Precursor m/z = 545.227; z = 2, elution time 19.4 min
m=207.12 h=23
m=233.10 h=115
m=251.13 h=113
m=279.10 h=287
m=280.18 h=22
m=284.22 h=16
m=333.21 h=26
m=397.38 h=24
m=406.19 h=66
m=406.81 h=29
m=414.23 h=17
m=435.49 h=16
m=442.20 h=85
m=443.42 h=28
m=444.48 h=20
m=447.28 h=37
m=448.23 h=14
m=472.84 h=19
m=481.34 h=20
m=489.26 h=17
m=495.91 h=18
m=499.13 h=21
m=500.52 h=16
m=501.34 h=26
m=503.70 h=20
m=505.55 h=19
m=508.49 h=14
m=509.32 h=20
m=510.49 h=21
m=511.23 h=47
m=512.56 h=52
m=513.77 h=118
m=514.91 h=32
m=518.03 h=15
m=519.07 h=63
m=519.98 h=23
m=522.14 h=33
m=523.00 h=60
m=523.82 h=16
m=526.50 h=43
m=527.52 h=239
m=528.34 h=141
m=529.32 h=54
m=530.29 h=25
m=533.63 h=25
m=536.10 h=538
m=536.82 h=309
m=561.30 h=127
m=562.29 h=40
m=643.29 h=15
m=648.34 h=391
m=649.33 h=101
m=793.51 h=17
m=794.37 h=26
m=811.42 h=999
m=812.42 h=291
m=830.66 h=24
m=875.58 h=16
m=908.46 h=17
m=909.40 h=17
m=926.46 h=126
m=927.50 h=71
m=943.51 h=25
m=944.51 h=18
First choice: YDYSNNGEK
Assignment confidence: 0.99
PTMs: none
Calculated monoisotopic mass: 1088.4411 Da
Explained intensity: 65%
Bond coverage: 7 of 8
Order taken from the database: G7-E8
Fragment ions: 251.13 [a(2)]; 279.10 [b(2)]; 333.21 [y(3)]; 406.19 [y(7)^2+]; 442.20 [b(3)]; 447.28 [y(4)]; 448.23 [y(4) M+1]; 501.34 [a(4)]; 511.23 [b(4)-H2O]; 536.10 [parent-H2O^2+]; 561.30 [y(5)]; 562.29 [y(5) M+1]; 643.29 [b(5)]; 648.34 [y(6)]; 649.33 [y(6) M+1]; 794.37 [y(7)-NH3]; 811.42 [y(7)]; 812.42 [y(7) M+1]; 926.46 [y(8)]; 927.50 [y(8) M+1]; 943.51 [b(8)]; 944.51 [b(8) M+1]

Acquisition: This one is from Clostridioides difficile 050-P50-2011. The study examines how Clostridioides difficile adapts to iron limitation and what role the ferric uptake regulator Fur plays, using transcriptomics, proteomics and metabolomics. Wild type and a fur mutant were grown in minimal medium with low (0.2 µM) or high (15 µM) iron and harvested in exponential phase. Experimental condition: material: cells (cytoplasmic proteome); genotype: wild type; treatment: low iron; dose: 0.2 µM iron; time: exponential growth phase; medium: Clostridium difficile minimal medium (CDMM). Enzyme: trypsin. For these measurements the instrument was LTQ Orbitrap Elite and fragmentation was done by CID. Fragment masses are of low resolution, good to about 0.5 m/z.